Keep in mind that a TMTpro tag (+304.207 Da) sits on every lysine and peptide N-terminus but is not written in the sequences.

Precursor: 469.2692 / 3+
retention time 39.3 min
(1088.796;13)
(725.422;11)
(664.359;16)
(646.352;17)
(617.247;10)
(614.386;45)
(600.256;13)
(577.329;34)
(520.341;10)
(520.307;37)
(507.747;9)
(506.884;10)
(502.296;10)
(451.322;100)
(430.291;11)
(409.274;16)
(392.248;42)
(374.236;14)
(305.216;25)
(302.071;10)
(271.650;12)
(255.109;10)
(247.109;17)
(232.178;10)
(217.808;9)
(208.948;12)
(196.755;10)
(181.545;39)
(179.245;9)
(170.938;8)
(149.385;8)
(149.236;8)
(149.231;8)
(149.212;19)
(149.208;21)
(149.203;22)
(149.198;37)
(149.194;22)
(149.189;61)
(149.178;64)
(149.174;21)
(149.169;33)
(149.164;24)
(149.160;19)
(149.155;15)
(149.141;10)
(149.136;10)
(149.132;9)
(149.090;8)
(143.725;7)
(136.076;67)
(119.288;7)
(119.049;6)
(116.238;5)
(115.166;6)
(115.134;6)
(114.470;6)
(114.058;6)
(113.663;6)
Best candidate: SQGSYQK 0.80 or SQGSQYK 0.10
The order of two neighbouring residues is in doubt.
Assignments (first sequence): 451.322 (y1); 136.076 (imm. Y); 392.248 (b1); 520.307 (b2); 577.329 (b3); 305.216 (tag ion); 646.352 (b4-18); 664.359 (b4); 725.422 (y3-17); 502.296 (b2-18)

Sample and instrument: Sample organism: Mus musculus. The sample: strain: Ts65Dn x B6C3F1 offspring; material: cerebral cortex synaptic fraction; extract: Triton-insoluble synaptic fraction. The digestion used trypsin. Data were collected on Orbitrap Fusion.